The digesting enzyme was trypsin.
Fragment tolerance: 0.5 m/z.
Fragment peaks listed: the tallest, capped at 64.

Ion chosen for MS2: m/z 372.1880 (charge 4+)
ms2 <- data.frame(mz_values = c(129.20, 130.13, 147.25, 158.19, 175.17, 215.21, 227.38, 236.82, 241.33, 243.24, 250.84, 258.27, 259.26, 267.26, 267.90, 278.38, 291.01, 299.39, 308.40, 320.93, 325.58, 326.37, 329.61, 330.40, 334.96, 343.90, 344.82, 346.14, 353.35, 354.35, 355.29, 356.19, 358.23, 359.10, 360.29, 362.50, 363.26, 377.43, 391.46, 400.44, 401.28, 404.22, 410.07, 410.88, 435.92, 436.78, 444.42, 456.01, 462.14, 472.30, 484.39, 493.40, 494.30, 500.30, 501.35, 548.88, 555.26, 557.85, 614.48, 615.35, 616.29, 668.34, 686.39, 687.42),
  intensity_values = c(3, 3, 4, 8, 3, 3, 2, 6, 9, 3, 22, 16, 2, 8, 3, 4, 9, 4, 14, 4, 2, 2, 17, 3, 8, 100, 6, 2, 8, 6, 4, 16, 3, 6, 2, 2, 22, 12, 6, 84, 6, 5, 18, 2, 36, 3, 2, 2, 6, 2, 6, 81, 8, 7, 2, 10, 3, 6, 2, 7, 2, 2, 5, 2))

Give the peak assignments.
147.25 = y1+ | 686.39 = y5+ | 343.90 = y5++ | 493.40 = y7++ | 329.61 = y7+++ | 557.85 = y8++ | 410.07 = y9+++ | 400.44 = b6++ | 258.27 = y2-NH3+ | 548.88 = y8-H2O++ | 687.42 = y5+ M+1

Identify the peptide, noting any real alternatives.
{"[-17.0265]-QFIEIWNHC[+57.0215]KK": "highly likely"}

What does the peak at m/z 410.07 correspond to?
Ion y9+++ is the peak at m/z 410.07: the last 9 residues (IEIWNHCKK), charge 3+.

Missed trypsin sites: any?
1, after K10.

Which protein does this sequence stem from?
Acylamino-acid-releasing enzyme (A0A8W8LY05), residues 110 to 120; number of other genes with the same peptide: 2.

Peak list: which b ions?
b6.